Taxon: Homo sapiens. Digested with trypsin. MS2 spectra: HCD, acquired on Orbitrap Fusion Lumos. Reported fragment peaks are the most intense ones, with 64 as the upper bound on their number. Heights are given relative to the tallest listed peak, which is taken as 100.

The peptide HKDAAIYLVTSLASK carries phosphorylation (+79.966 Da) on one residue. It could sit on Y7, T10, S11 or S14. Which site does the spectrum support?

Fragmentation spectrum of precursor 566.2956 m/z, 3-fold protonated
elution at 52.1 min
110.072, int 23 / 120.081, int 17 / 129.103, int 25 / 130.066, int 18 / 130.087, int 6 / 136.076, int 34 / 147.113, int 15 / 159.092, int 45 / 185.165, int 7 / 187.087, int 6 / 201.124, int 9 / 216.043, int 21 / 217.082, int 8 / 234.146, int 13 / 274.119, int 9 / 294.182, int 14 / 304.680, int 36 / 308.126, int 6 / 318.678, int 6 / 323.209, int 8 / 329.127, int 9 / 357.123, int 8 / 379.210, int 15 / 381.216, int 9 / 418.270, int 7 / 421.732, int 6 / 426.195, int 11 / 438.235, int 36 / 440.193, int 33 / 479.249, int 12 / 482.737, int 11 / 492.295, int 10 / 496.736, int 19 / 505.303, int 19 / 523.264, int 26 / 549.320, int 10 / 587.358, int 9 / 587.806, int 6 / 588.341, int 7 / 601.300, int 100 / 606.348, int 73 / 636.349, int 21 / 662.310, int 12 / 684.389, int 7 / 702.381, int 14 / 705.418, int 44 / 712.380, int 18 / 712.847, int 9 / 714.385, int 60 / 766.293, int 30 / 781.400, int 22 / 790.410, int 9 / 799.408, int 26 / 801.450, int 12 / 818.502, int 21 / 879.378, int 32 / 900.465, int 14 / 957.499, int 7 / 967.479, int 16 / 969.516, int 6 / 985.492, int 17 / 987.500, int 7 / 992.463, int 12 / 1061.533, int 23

With the modification on Y7 there is a fit to b7^2 at 440.193, y6 at 606.348 and y7 at 705.418; with it on T10 there is not. It is Y7, and not S11, that fits b7^2 at 440.193, y6 at 606.348 and y7 at 705.418. Localization to Y7 is in line with b7^2 at 440.193, y6 at 606.348 and y7 at 705.418; localization to S14 is not. Result: site Y7, HKDAAIY[Phospho]LVTSLASK.

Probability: 99%
Ions assigned:
mz,ion
110.072,imm H
129.103,y1-H2O
130.087,y1-NH3
136.076,imm Y
147.113,y1
201.124,y4-NH3^2
216.043,imm Y(ph)
234.146,y2
318.678,b6^2
418.270,y4
440.193,b7^2
496.736,b8^2
505.303,y5
523.264,b5
587.806,y10^2
588.341,y6-H2O
606.348,y6
636.349,b6
705.418,y7
818.502,y8
879.378,b7
992.463,b8
1061.533,y9